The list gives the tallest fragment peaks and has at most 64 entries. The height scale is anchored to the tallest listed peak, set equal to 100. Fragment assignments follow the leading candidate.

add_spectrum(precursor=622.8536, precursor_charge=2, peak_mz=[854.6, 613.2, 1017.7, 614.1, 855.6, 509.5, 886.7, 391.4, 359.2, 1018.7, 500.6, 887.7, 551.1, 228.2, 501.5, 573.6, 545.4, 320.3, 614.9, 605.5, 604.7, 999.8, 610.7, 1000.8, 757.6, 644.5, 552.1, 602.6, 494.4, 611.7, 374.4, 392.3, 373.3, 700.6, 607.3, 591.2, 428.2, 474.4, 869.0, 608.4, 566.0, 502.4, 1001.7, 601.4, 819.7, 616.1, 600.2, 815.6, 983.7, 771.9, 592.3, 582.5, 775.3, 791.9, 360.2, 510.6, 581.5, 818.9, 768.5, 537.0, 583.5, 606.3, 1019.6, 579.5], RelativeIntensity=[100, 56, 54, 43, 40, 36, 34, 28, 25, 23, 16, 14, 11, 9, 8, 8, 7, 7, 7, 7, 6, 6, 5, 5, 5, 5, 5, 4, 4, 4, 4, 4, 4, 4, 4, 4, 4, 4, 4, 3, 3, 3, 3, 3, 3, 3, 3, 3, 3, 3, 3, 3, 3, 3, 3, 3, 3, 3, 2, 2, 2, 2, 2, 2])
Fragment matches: b2 = 228.2; y3 = 359.2; y3 13C = 360.2; b3-H2O = 373.3; b3-NH3 = 374.4; b3 = 391.4; b3 13C = 392.3; y4 = 474.4; y9-H2O 2+ = 500.6; y9 2+ = 509.5; y5 = 545.4; b5 = 601.4; y6 = 644.5; b6 = 700.6; y7 = 757.6; y8 = 854.6; y8 13C = 855.6; b8 = 886.7; b8 13C = 887.7; b9 = 983.7; y9 = 1017.7; y9 13C = 1018.7
Proposed sequence: VKYPIVADPSR, high
Precursor mass error: +0.1 ppm | Explained intensity: 62% | Bond coverage: 8 of 10 | Neutral mass: 1243.693 Da | Residues whose order the peaks leave open: V1-K2, S10-R11

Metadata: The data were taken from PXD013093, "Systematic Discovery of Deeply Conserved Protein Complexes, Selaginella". Organism(s): Selaginella moellendorffii. Conditions of this sample: run type: fraction series; material: green tissue; extract: native protein extract, size exclusion chromatography; fraction: SEC fraction 26. The digesting enzyme was trypsin. Instrument for these spectra: Orbitrap Fusion Lumos. Low-resolution MS/MS; allow 0.5 m/z on fragment masses.